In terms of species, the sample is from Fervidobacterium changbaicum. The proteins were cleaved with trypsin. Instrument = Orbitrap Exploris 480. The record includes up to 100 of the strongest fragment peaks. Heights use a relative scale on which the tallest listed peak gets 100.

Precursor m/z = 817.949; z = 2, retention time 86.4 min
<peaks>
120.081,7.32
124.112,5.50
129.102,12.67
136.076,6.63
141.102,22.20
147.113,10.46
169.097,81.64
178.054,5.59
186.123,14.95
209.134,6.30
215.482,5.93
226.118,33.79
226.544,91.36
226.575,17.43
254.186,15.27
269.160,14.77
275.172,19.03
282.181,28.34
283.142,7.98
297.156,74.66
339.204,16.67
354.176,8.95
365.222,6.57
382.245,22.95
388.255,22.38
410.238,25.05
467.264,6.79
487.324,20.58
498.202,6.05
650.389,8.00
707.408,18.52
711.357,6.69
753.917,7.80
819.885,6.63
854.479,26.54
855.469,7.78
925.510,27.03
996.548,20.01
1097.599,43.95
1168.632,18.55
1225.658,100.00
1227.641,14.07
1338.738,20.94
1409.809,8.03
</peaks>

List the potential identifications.
GAPAIGATAAFGYVLGAK
Reliability: 0.99

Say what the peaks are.
immonium F at 120.081; y1-H2O at 129.102; immonium Y at 136.076; internal-AP-CO at 141.102; y1 at 147.113; internal-AP at 169.097; b3 at 226.118; a4 at 269.160; y3 at 275.172; internal-PAI at 282.181; b4 at 297.156; internal-PAIG at 339.204; a5 at 382.245; y4 at 388.255; b5 at 410.238; b6 at 467.264; y5 at 487.324; y6 at 650.389; y7 at 707.408; y16²⁺ at 753.917; y8 at 854.479; y9 at 925.510; y10 at 996.548; y11 at 1097.599; y12 at 1168.632; y13 at 1225.658; y14 at 1338.738

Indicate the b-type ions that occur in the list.
b3, b4, b5 and b6.

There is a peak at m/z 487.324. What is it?
The peak at m/z 487.324 belongs to y5, i.e. the last 5 residues (VLGAK), charge 1+.